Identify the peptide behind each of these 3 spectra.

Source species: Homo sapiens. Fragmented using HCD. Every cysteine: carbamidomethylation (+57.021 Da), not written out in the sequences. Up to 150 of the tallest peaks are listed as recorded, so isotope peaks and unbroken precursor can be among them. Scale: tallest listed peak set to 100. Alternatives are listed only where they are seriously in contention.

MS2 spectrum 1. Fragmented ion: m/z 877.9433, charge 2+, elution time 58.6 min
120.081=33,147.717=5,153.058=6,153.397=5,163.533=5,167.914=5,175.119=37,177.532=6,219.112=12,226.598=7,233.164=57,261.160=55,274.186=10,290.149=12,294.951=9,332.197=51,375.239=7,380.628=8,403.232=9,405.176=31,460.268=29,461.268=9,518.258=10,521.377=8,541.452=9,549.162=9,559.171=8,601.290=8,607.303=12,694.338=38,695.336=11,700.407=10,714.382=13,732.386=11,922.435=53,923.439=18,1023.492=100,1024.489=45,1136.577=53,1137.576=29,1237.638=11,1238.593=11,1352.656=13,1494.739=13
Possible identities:
  IFAADTLTDLSM[Oxidation]WVR, 99%
Chemical formula: C79H123N19O24S
Monoisotopic mass: 1753.8709 Da
Source protein: Connector enhancer of kinase suppressor of ras 1 (CNKSR1, Q969H4)
Location: 481-495
Neutral mass: 1753.872 Da
Ion assignments: 120.081 imm. F, 175.119 y_1, 219.112 internal FA, 233.164 a_2, 261.160 b_2, 274.186 y_2, 290.149 internal FAA, 332.197 b_3, 375.239 a_4, 403.232 b_4, 405.176 internal FAAD, 460.268 y_3, 461.268 y_3 iso1, 518.258 b_5, 601.290 b_6-H2O, 607.303 y_4, 694.338 y_5, 695.336 y_5 iso1, 714.382 b_7-H2O, 732.386 b_7, 922.435 y_7, 923.439 y_7 iso1, 1023.492 y_8, 1024.489 y_8 iso1, 1136.577 y_9, 1137.576 y_9 iso1, 1237.638 y_10, 1352.656 y_11, 1494.739 y_13

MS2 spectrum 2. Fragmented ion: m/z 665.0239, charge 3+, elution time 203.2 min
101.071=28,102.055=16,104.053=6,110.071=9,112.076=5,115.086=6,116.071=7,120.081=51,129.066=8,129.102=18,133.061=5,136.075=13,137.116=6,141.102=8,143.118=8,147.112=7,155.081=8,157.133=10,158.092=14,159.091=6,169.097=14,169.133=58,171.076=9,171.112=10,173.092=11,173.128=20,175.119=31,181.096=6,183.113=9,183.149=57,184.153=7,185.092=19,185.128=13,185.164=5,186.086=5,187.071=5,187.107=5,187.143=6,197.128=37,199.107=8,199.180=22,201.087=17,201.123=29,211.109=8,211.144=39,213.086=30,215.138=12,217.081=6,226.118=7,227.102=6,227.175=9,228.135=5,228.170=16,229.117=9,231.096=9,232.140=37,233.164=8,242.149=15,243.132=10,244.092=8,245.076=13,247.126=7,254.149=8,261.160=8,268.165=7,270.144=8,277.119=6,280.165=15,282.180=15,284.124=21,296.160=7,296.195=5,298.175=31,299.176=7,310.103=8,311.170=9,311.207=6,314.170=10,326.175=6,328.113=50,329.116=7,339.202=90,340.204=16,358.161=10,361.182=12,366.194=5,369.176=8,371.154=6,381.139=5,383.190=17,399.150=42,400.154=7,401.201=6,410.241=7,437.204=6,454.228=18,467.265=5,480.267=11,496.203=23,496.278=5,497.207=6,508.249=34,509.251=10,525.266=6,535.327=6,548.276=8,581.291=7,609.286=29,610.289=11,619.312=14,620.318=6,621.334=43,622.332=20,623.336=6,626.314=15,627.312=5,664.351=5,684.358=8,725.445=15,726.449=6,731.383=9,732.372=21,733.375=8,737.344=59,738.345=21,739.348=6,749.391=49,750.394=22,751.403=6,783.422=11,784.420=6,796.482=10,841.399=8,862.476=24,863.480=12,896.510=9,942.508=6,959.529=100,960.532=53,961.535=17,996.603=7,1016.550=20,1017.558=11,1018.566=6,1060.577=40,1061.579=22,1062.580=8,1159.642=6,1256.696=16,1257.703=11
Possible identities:
  DPDAPLQPVTPLQLFEGR, 99%
Chemical formula: C90H141N23O28
Monoisotopic mass: 1992.0316 Da
Neutral mass: 1992.050 Da
Ion assignments: 101.071 imm. Q, 102.055 imm. E, 120.081 imm. F, 141.102 internal AP-CO, 158.092 y_1-NH3, 169.097 internal AP, 169.133 internal PV-CO, 171.112 internal TP-CO, 173.128 internal VT-CO, 175.119 y_1, 181.096 y_3^2+, 183.113 internal VT-H2O, 183.149 internal PL-CO, 184.153 internal PL-CO iso1, 185.092 a_2, 187.071 internal DA, 197.128 internal PV, 199.107 internal TP, 201.123 internal VT, 211.144 internal PL, 213.086 b_2, 226.118 internal QP, 232.140 y_2, 233.164 internal LF-CO, 242.149 internal LQ, 261.160 internal LF, 277.119 internal FE, 280.165 internal PVT-H2O, 282.180 internal APL, 284.124 internal PDA, 298.175 internal PVT, 299.176 internal PVT iso1, 310.103 b_3-H2O, 311.170 y_5^2+, 328.113 b_3, 329.116 b_3 iso1, 339.202 internal PLQ, 340.204 internal PLQ iso1, 361.182 y_3, 366.194 y_6-H2O^2+, 371.154 a_4, 381.139 b_4-H2O, 399.150 b_4, 400.154 b_4 iso1, 410.241 internal APLQ, 480.267 y_8^2+, 496.203 b_5, 497.207 b_5 iso1, 508.249 y_4, 509.251 y_4 iso1, 535.327 internal PLQPV, 581.291 a_6, 609.286 b_6, 610.289 b_6 iso1, 621.334 y_5, 622.332 y_5 iso1, 623.336 y_5 iso2, 731.383 y_6-H2O, 732.372 y_6-NH3, 733.375 y_6-NH3 iso1, 737.344 b_7, 738.345 b_7 iso1, 739.348 b_7 iso2, 749.391 y_6, 750.394 y_6 iso1, 751.403 y_6 iso2, 862.476 y_7, 863.480 y_7 iso1, 942.508 y_8-NH3, 959.529 y_8, 960.532 y_8 iso1, 961.535 y_8 iso2, 1060.577 y_9, 1061.579 y_9 iso1, 1062.580 y_9 iso2, 1159.642 y_10, 1256.696 y_11, 1257.703 y_11 iso1

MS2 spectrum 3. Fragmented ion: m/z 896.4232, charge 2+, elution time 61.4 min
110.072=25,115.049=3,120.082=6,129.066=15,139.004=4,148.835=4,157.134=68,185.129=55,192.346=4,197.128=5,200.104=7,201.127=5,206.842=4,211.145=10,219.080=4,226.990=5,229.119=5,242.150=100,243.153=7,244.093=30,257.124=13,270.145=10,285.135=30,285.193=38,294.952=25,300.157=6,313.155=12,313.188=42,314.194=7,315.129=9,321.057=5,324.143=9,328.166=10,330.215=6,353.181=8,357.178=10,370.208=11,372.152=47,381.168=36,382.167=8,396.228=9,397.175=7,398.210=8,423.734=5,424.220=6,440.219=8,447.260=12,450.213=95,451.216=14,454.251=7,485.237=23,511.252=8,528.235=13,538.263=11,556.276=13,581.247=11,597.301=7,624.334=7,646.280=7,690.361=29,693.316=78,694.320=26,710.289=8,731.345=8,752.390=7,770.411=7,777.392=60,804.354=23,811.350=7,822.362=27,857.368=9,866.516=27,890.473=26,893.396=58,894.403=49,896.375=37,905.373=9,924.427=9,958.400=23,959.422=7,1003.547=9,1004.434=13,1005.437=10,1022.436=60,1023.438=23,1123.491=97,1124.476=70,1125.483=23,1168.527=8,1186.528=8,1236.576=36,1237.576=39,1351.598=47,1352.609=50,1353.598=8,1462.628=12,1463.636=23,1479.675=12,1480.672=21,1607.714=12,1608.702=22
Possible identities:
  ALGAQDLTEAEGWHFF, 99%
Chemical formula: C83H114N20O25
Monoisotopic mass: 1790.8264 Da
Source protein: Thialysine N-epsilon-acetyltransferase (SAT2, Q96F10)
Location: 142-157
Neutral mass: 1790.832 Da
Ion assignments: 110.072 imm. H, 120.082 imm. F, 129.066 internal GA, 157.134 a_2, 185.129 b_2, 200.104 internal AQ, 229.119 internal DL, 242.150 b_3, 243.153 b_3 iso1, 244.093 internal QD, 257.124 internal GAQ, 285.135 internal HF, 285.193 a_4, 313.155 y_2, 313.188 b_4, 314.194 b_4 iso1, 315.129 internal AQD, 324.143 internal WH, 357.178 internal QDL, 370.208 internal LGAQ, 372.152 internal GAQD, 381.168 internal GWH, 424.220 b_5-NH3, 450.213 y_3, 451.216 y_3 iso1, 528.235 internal GWHF, 538.263 b_6-H2O, 556.276 b_6, 693.316 y_5, 694.320 y_5 iso1, 731.345 b_14-H2O^2+, 752.390 b_8-H2O, 770.411 b_8, 804.354 y_14^2+, 822.362 y_6, 893.396 y_7, 894.403 y_7 iso1, 1004.434 y_8-H2O, 1005.437 y_8-H2O iso1, 1022.436 y_8, 1023.438 y_8 iso1, 1123.491 y_9, 1236.576 y_10, 1237.576 y_10 iso1, 1351.598 y_11, 1352.609 y_11 iso1, 1462.628 y_12-NH3, 1479.675 b_14, 1480.672 b_14 iso1, 1607.714 y_14